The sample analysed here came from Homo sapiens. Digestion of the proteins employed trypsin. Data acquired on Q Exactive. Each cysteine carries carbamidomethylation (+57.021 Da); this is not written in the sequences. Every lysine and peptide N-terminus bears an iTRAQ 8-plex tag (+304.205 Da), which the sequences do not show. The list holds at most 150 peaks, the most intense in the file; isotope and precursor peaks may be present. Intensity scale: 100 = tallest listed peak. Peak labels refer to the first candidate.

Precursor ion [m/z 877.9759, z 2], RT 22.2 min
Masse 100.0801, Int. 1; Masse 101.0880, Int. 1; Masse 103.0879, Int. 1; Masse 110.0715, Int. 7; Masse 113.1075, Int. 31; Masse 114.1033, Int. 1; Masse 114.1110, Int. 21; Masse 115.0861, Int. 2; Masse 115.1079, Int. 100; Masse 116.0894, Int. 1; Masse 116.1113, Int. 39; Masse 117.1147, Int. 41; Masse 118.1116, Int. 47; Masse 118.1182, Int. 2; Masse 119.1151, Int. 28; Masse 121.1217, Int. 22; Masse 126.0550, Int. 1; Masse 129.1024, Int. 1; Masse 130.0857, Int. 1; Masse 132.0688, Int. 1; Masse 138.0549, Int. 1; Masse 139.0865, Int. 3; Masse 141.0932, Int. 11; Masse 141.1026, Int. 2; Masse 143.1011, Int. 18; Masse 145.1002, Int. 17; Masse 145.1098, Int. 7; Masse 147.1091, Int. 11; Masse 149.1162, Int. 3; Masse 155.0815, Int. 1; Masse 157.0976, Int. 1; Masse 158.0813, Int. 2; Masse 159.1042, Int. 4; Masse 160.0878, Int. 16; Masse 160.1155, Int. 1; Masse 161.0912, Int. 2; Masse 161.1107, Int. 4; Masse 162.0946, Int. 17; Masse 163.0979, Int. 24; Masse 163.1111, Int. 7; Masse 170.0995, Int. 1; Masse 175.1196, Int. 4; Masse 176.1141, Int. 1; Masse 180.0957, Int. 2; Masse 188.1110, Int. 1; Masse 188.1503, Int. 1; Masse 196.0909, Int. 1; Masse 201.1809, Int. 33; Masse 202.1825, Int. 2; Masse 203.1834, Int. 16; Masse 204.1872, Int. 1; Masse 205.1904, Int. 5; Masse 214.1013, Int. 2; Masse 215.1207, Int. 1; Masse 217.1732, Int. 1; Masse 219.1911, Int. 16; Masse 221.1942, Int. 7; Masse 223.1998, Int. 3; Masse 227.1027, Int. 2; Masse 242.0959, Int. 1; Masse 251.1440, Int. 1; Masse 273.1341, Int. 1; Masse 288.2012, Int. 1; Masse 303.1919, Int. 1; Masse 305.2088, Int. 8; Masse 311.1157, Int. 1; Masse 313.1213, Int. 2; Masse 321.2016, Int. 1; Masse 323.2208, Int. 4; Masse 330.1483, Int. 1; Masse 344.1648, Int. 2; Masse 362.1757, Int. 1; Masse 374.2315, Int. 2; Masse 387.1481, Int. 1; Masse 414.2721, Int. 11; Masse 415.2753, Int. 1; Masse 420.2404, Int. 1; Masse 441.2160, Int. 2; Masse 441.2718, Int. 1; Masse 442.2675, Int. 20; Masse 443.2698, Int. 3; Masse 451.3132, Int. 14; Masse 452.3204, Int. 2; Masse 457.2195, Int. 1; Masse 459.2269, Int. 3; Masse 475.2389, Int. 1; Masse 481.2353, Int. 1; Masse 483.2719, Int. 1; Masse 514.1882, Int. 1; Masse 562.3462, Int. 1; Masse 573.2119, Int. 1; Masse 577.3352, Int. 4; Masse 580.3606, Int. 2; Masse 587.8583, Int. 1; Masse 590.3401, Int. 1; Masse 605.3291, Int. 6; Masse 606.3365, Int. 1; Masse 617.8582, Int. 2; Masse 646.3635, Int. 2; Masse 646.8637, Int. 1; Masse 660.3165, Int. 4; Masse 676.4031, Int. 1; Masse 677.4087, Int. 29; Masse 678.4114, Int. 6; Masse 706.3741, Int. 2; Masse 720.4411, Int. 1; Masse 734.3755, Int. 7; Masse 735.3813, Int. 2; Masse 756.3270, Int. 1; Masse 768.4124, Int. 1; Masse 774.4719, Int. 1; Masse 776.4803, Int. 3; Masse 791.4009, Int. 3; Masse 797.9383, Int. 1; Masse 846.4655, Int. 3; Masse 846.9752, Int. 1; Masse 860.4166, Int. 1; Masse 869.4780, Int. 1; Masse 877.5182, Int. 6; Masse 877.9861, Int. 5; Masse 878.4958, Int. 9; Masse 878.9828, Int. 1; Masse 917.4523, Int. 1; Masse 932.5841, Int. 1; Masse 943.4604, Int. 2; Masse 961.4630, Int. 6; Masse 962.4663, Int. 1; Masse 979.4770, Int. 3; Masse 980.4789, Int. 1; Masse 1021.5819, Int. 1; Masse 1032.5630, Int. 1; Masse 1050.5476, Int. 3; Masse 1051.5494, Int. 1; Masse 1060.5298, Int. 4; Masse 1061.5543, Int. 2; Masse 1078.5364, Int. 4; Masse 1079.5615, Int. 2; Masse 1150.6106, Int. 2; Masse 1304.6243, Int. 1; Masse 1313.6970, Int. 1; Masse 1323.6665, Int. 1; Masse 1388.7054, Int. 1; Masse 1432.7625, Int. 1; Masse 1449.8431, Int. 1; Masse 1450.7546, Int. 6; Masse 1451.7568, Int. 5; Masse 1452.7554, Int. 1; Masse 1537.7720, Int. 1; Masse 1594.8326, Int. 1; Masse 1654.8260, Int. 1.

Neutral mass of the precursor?
(m/z − 1.00728) × 2 = 1753.937 Da.

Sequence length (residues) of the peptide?
The peptide has 10 residues.

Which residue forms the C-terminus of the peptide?
K, that is, lysine.

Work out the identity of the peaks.
451.31 = y1; 580.36 = y2; 677.41 = y3; 776.48 = y4; 1021.58 = y7; 1150.61 = y8; 1313.70 = y9; 442.27 = b1; 605.33 = b2; 734.38 = b3; 791.40 = b4; 979.48 = b6; 1078.54 = b7; 1304.62 = b9; 562.35 = y2-H2O; 860.42 = b5-H2O; 961.46 = b6-H2O; 481.24 = b6-H2O++; 1060.53 = b7-H2O; 414.27 = a1; 577.34 = a2; 706.37 = a3; 1050.55 = a7; 869.48 = p-NH3++; 110.07 = imm(H); 305.21 = tag ion; 113.11 = reporter; 114.10 = reporter; 114.11 = reporter; 115.11 = reporter; 116.11 = reporter; 117.11 = reporter; 118.11 = reporter; 118.12 = reporter; 119.12 = reporter; 121.12 = reporter; 415.28 = a1 13C; 443.27 = b1 13C; 452.32 = y1 13C; 606.34 = b2 13C; 678.41 = y3 13C; 735.38 = b3 13C; 962.47 = b6-H2O 13C; 980.48 = b6 13C; 1051.55 = a7 13C

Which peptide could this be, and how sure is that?
HYEGSTVPEK (prob. 0.99)

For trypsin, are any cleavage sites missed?
No site was missed.

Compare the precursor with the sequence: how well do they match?
Calculated m/z 877.9803 implies an error of -5.0 ppm.

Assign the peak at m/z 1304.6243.
Identity of m/z 1304.6243: b9 - the first 9 residues (HYEGSTVPE), charge 1+.

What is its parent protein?
Haptoglobin (HP, P00738), residues 312 to 321.